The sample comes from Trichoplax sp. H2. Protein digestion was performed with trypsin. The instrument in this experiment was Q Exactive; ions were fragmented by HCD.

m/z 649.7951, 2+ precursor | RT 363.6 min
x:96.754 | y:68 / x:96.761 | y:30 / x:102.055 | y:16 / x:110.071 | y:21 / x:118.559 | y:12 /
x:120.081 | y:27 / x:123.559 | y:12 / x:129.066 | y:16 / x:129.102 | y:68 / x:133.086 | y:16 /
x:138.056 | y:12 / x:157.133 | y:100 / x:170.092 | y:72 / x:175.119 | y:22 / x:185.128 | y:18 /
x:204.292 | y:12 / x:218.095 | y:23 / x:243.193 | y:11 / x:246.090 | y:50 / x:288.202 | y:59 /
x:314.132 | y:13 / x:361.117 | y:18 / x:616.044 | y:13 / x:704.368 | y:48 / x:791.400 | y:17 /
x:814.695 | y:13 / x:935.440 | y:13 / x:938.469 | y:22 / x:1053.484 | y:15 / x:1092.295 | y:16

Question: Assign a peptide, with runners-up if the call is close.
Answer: NMDFSPGFDIR
P(correct): 99%

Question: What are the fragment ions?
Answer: 120.081: imm(F), 175.119: y1, 218.095: a2, 246.090: b2, 288.202: y2, 361.117: b3, 704.368: y6, 791.400: y7, 938.469: y8, 1053.484: y9

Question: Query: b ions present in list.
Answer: b2 and b3.